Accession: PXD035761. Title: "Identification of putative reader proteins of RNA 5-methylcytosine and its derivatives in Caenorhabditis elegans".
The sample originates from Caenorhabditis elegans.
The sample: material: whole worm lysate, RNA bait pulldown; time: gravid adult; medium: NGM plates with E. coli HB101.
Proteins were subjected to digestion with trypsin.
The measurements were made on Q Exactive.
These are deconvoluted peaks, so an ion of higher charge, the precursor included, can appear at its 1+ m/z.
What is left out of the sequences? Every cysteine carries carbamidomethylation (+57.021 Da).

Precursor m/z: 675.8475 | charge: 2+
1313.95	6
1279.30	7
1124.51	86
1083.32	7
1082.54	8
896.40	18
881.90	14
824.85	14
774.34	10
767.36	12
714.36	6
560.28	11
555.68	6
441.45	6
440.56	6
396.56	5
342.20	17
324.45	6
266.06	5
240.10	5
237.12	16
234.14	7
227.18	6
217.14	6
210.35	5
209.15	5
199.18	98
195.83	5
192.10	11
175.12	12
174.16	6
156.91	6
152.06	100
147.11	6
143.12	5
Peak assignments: 147.11 y1 +K, 234.14 y2 +S, 767.36 y7, 896.40 y8 +E, 1124.51 y10 +DL, 227.18 b2 +LI, 342.20 b3 +D, 199.18 a2
Likeliest peptide: LIDLENNASFSK (very strong)
Modified residues: none | Formula: C59H95N15O21 | Precursor mass error: -1.7 ppm | Share of listed intensity explained: 46% | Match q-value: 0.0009 | Protein: PUM-HD domain-containing protein (puf-3, Q9U2G4) | Species: Caenorhabditis elegans | Observed mass: 1349.680 Da | Residues the ladder does not order: N6-F10